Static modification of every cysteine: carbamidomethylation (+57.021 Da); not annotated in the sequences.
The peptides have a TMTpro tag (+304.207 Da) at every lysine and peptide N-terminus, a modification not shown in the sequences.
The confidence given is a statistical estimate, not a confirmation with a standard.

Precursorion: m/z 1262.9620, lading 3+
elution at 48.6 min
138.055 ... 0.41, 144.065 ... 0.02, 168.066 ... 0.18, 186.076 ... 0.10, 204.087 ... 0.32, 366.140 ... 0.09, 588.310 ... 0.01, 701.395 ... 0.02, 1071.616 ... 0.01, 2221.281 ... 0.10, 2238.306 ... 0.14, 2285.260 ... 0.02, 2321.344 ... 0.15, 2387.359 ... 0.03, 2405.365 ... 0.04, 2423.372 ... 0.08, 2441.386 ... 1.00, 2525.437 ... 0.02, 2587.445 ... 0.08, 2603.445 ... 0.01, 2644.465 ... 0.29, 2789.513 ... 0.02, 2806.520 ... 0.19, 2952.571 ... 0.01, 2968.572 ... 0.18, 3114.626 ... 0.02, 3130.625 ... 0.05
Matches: {"GKANSTGTLVITNPTR carrying about 1549 Da of N-glycan of unsettled composition": 0.90}
Precursor neutral mass: 3785.864 Da
Fragment assignments: 138.055 HexNAc fragment oxonium, 144.065 HexNAc fragment oxonium, 168.066 HexNAc-2H2O oxonium, 186.076 HexNAc-H2O oxonium, 204.087 HexNAc oxonium, 366.140 HexHexNAc oxonium, 588.310 y5, 701.395 y6, 1071.616 y10, 2238.306 Y0, 2441.386 Y1, 2644.465 Y2, 2806.520 Y3, 2968.572 Y4, 3130.625 Y5

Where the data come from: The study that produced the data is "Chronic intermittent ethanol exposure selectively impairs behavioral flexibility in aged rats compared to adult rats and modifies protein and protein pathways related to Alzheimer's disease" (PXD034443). The sample under study is from Rattus norvegicus. Sample conditions: material: hippocampus; time: young adult (8 weeks old at start); tmt mix: ethanol gavage and water gavage rats; fraction: 9. The protease here was trypsin. The spectra were recorded on Q Exactive HF.